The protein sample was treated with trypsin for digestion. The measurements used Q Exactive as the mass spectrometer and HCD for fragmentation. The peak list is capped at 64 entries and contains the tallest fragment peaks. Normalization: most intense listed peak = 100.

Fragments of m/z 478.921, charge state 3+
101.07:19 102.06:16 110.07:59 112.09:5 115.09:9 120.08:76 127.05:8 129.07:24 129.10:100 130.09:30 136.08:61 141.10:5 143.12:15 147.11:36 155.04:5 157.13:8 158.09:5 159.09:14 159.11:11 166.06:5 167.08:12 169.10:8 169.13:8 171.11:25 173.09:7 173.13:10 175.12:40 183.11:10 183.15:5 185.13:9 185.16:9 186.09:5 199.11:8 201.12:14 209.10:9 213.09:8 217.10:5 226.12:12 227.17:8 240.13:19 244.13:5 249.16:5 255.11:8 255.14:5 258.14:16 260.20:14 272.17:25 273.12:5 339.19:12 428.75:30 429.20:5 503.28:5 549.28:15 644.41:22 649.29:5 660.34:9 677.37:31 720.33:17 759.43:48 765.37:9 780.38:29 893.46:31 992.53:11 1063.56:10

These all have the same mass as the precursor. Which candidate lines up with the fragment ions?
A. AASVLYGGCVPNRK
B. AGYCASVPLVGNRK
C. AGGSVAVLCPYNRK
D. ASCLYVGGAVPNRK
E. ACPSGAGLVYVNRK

Candidate C: AGGSVAVLCPYNRK.

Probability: 99%
Matched peaks: 147.11 is y1 | 677.37 is y5 | 339.19 is y5++ | 780.38 is y6 | 893.46 is y7 | 992.53 is y8 | 1063.56 is y9 | 129.07 is b2 | 186.09 is b3 | 273.12 is b4 | 129.10 is y1-H2O | 130.09 is y1-NH3 | 660.34 is y5-NH3 | 255.11 is b4-H2O | 101.07 is a2 | 158.09 is a3 | 226.12 is int. GSV-H2O | 240.13 is int. SVA-H2O | 244.13 is int. GSV | 258.14 is int. SVA | 112.09 is immonium R-NH3 | 136.08 is immonium Y